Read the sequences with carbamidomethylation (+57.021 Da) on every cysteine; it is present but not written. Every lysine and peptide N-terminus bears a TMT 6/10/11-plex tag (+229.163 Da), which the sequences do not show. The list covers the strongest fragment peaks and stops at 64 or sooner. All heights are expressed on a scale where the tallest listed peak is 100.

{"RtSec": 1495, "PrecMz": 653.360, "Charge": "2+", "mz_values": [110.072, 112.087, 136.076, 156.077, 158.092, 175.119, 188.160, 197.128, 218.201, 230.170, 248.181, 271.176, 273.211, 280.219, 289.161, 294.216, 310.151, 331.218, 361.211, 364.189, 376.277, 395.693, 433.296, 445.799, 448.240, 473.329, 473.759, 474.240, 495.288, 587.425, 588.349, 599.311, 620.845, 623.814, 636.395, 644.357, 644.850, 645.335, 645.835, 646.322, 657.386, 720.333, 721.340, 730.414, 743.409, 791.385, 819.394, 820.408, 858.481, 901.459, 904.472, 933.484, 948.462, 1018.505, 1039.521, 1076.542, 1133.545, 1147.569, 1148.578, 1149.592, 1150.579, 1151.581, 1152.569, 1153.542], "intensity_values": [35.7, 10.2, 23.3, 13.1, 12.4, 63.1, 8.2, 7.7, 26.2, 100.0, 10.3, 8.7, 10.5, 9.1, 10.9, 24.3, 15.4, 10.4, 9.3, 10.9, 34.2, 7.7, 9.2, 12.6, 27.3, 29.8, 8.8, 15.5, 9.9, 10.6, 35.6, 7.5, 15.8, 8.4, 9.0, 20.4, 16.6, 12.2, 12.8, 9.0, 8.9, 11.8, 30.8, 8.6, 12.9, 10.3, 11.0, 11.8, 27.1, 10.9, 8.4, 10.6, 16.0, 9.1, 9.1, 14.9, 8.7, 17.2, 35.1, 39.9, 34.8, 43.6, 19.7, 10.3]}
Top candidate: W(diox)QSQLGGLR
Probability: 90%
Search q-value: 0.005 | Observed mass: 1304.705 Da | Order taken from the database: S3-Q4
Fragment matches: 112.087 R-NH3 immonium, 158.092 y1-NH3, 175.119 y1, 230.170 intact tag, 271.176 y2-NH3, 448.240 b1, 644.357 parent-H2O(2+), 644.850 parent-NH3(2+), 730.414 y7, 791.385 b4, 858.481 y8, 904.472 b5, 1018.505 b7

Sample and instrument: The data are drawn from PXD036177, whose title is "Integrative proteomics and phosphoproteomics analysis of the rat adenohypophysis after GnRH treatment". Taxonomy: Rattus norvegicus. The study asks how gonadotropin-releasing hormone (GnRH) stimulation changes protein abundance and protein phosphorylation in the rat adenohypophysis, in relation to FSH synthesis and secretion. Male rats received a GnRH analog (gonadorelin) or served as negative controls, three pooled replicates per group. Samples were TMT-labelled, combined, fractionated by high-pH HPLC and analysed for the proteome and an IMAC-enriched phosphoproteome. The sample: material: adenohypophysis; multiplexed conditions: negative control and GnRH (gonadorelin) treated. The proteins had been digested by trypsin. Precursors were fragmented using HCD; instrument: Q Exactive HF.